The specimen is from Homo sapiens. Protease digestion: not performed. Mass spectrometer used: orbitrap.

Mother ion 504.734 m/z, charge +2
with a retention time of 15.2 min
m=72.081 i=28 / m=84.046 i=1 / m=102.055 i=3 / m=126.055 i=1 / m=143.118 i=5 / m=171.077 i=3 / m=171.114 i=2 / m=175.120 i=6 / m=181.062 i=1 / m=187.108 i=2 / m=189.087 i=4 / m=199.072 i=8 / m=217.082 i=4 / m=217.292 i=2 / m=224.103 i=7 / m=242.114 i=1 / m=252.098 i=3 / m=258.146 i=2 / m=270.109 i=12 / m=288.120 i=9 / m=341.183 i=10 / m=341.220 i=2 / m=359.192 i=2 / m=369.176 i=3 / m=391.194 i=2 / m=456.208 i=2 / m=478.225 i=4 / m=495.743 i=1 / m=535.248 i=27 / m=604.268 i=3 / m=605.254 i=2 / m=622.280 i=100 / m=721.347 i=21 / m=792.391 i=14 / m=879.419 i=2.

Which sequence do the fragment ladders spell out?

The precursor at m/z 504.734, charge 2+, has a neutral mass of 1007.453 Da.

We read the y series from the C-terminus, starting from water plus a proton (19.018):
y1 175.120: +156.102 = R
y3 391.194: +216.074 = a gap consistent with C + L/I, or D + T, or E + S
y4 478.225: +87.031 = S
y5 535.248: +57.023 = G
y6 622.280: +87.032 = S
y7 721.347: +99.067 = V
y8 792.391: +71.044 = A
y9 879.419: +87.028 = S
Gap from the last y ion to MH+: 129.04 = E

b series read N-terminus first; origin at a proton (1.007):
b2 217.082: +216.075 = a gap consistent with C + L/I, or D + T, or E + S
b3 288.120: +71.038 = A

These singly charged ions give only part of the sequence: ESAVSGS[gap 216.074]R.

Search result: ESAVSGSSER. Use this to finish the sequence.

- SE: calculated 216.075, observed 216.074
Its calculated mass is 1007.452 Da, and the precursor gives 1007.453.

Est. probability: 99%
Peak labels:
ion	m/z
imm(V)	72.081
imm(E-H2O)	84.046
a1	102.055
internal-AV-CO	143.118
internal-AV	171.114
y1	175.120
internal-VS	187.108
a2	189.087
b2-H2O	199.072
b2	217.082
internal-SAV	258.146
b3-H2O	270.109
b3	288.120
b4-H2O	369.176
y3	391.194
b5-H2O	456.208
y4	478.225
y5	535.248
y6-H2O	604.268
y6-NH3	605.254
y6	622.280
y7	721.347
y8	792.391
y9	879.419